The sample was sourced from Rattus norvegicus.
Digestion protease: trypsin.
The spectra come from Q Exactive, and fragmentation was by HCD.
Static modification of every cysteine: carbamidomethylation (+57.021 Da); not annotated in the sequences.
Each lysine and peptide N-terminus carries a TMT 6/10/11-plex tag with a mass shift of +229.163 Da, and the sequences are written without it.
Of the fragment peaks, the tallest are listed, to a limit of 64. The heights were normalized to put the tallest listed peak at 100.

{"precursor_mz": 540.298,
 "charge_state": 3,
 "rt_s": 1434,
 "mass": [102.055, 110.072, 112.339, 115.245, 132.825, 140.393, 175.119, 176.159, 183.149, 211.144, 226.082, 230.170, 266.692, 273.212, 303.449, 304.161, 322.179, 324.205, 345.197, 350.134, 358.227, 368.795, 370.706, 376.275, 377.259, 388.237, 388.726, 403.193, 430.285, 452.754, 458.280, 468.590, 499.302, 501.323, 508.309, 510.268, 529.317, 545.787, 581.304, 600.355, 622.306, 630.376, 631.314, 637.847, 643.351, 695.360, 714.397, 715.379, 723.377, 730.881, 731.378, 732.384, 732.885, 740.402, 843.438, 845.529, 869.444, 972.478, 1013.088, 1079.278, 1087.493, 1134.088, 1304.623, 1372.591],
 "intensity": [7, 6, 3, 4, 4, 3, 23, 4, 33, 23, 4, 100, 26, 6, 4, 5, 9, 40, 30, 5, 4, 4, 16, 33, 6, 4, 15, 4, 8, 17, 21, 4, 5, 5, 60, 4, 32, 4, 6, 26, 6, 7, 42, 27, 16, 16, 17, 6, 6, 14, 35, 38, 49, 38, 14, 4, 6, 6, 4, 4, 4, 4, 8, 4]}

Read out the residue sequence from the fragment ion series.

Taking the precursor at m/z 540.298 with its charge of 3+, we get a neutral mass of 1617.872 Da.

b-ion ladder, read starting at the N-terminus, from a single proton (1.007):
b1 345.197: +344.190 = D with the terminal +229.16
b2 458.280: +113.083 = L/I
b3 529.317: +71.037 = A
b4 600.355: +71.038 = A
b5 714.397: +114.042 = N
b6 843.438: +129.041 = E
b7 972.478: +129.040 = E
Final b -> MH+ less water: 628.39 = an unassigned stretch

Reading, N- to C-terminus: DLAANEE<gap 628.39> (unresolved stretches are given as masses). Each L may be isoleucine.

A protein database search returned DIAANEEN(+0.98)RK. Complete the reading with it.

The gap of 628.39 is N(+0.98)RK(+229.16), calculated 628.386.
Its calculated mass is 1617.873 Da, and the precursor gives 1617.872.

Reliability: very strong
Peaks accounted for: 102.055 -> immonium E | 230.170 -> cleaved tag | 266.692 -> y(2)^2 | 324.205 -> y(3)^2 | 345.197 -> b(1) | 376.275 -> y(1) | 388.726 -> y(4)^2 | 430.285 -> a(2) | 458.280 -> b(2) | 501.323 -> a(3) | 510.268 -> y(6)^2 | 529.317 -> b(3) | 545.787 -> y(7)^2 | 581.304 -> y(8)^2 | 600.355 -> b(4) | 622.306 -> b(9)^2 | 630.376 -> y(3)-17 | 637.847 -> y(9)^2 | 714.397 -> b(5) | 843.438 -> b(6) | 972.478 -> b(7)